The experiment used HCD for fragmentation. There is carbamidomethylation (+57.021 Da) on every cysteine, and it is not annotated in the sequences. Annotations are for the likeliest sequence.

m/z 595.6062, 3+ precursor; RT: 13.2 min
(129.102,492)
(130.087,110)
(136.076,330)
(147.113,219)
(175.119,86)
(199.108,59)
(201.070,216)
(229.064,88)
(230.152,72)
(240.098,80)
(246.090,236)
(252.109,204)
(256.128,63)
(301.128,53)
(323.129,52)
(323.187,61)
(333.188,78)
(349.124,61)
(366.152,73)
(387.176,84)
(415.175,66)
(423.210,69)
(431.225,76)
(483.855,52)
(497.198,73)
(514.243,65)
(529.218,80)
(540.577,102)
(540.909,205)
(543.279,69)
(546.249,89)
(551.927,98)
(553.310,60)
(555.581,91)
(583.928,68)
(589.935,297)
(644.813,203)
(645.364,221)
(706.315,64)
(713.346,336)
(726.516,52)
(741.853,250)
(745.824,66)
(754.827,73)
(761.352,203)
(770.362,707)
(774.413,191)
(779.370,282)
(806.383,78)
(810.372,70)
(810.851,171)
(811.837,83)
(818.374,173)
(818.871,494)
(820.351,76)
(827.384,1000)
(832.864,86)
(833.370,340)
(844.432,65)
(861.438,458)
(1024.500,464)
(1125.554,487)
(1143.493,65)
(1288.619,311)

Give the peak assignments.
y1 +K (147.113), y5 (645.364), y5++ (323.187), y6 +E (774.413), y7 +S (861.438), y7++ (431.225), y8 +Y (1024.500), y9 +T (1125.554), y10 +Y (1288.619), y10++ (644.813), y11++ +H (713.346), y12++ +G (741.853), y13++ +G (770.362), y14++ +N (827.384), y14+++ (551.927), b2 +MN (246.090), b5 +GGH (497.198), y1-H2O (129.102), y1-NH3 (130.087), y13-H2O++ (761.352), y14-H2O++ (818.374), y14-NH3++ (818.871), b2-NH3 (229.064), b5-H2O++ (240.098), b14-H2O++ (810.851), prec-NH3+++ (589.935), int(GGH) (252.109), int(HY) (301.128), int(NGGH) (366.152), int(GGHY) (415.175), Y immonium (136.076)

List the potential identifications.
MNGGHYTYSENRVEK
Certainty: very strong
Could also be: none found